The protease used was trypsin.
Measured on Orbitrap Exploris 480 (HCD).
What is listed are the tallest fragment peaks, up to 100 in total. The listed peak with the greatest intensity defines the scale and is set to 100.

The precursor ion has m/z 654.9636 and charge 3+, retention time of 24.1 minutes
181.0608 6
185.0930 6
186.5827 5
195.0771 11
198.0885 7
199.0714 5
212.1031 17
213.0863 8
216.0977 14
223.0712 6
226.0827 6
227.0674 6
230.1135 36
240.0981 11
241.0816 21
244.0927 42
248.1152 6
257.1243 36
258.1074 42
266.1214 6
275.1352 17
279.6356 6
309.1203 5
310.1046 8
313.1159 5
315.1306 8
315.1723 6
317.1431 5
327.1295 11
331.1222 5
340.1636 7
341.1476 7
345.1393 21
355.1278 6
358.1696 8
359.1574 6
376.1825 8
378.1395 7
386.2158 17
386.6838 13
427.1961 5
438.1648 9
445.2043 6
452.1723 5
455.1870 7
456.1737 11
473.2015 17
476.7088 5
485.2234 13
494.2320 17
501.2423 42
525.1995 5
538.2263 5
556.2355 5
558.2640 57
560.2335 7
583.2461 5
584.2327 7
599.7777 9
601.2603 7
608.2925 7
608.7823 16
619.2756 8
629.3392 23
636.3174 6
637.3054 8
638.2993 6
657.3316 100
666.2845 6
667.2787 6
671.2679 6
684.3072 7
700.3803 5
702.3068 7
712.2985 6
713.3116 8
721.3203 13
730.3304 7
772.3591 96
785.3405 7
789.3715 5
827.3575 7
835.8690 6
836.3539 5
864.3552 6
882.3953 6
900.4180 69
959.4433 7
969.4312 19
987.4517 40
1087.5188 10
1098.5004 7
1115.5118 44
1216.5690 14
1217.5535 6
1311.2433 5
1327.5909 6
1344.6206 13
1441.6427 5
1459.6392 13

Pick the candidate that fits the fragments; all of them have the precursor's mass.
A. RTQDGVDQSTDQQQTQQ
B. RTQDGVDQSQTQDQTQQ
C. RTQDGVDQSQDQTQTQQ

Answer: B
Matched b and y ions by option: 15 for A, 18 for B and 15 for C.

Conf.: almost certain, 99%
Peaks accounted for:
| m/z | ion |
|---|---|
| 275.1352 | y2 +QQ |
| 376.1825 | y3 +T |
| 619.2756 | y5 +DQ |
| 386.2158 | b3 +RTQ |
| 501.2423 | b4 +D |
| 558.2640 | b5 +G |
| 279.6356 | b5 2+ |
| 657.3316 | b6 +V |
| 772.3591 | b7 +D |
| 386.6838 | b7 2+ |
| 900.4180 | b8 +Q |
| 987.4517 | b9 +S |
| 494.2320 | b9 2+ |
| 1115.5118 | b10 +Q |
| 608.7823 | b11 2+ +T |
| 1344.6206 | b12 +Q |
| 1459.6392 | b13 +D |
| 730.3304 | b13 2+ |
| 257.1243 | y2-H2O |
| 258.1074 | y2-NH3 |
| 358.1696 | y3-H2O |
| 359.1574 | y3-NH3 |
| 601.2603 | y5-H2O |
| 969.4312 | b9-H2O |
| 485.2234 | b9-H2O 2+ |
| 599.7777 | b11-H2O 2+ |
| 1327.5909 | b12-NH3 |
| 1441.6427 | b13-H2O |
| 721.3203 | b13-H2O 2+ |
| 835.8690 | b15-H2O 2+ |
| 629.3392 | a6 |
| 1087.5188 | a10 |
| 198.0885 | QS-H2O internal |
| 212.1031 | TQ-H2O internal |
| 216.0977 | QS internal |
| 230.1135 | TQ internal |
| 244.0927 | QD internal |
| 327.1295 | TQD-H2O internal |
| 345.1393 | TQD internal |
| 445.2043 | QSQT internal |
| 473.2015 | QTQD internal |